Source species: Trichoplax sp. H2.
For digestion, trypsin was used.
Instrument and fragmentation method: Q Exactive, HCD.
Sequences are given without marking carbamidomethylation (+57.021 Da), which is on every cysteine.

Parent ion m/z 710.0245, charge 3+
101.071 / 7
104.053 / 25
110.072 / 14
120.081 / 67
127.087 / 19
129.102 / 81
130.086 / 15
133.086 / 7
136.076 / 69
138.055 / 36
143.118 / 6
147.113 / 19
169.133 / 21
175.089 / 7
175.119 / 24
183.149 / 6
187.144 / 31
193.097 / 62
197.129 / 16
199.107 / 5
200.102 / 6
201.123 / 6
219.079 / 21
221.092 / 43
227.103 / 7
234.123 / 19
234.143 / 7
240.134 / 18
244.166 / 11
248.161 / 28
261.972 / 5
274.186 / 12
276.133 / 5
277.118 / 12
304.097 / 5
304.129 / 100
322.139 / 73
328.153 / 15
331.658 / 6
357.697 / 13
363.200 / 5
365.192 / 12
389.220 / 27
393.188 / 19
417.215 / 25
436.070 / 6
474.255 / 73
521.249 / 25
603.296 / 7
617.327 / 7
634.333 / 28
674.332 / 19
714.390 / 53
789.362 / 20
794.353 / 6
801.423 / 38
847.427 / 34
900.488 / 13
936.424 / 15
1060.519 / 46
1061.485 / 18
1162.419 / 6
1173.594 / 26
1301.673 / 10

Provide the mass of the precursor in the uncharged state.
2127.052 Da, found by subtracting 1.00728 from the m/z and multiplying the difference by 3.

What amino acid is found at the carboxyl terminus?
That is arginine (R).

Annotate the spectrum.
101.07 (imm(Q)), 110.07 (imm(H)), 136.08 (imm(Y)), 175.12 (y1), 193.10 (a2), 199.11 (int(PT)), 201.12 (int(TV)), 221.09 (b2), 304.13 (b3-H2O), 322.14 (b3), 357.70 (y6 2+), 393.19 (int(PTGH)), 417.22 (y3), 521.25 (int(PTGHQ)), 617.33 (y5), 634.33 (int(PTGHQI)), 714.39 (y6), 801.42 (y7), 847.43 (y15 2+), 900.49 (y8), 1060.52 (y9), 1173.59 (y10), 1301.67 (y11)

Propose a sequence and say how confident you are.
GYTIPTGHQICVSPTVNQR
Posterior probability: 99%

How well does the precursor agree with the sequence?
Theory gives m/z 710.0250; the error is then -0.7 ppm.

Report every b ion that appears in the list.
b2 and b3.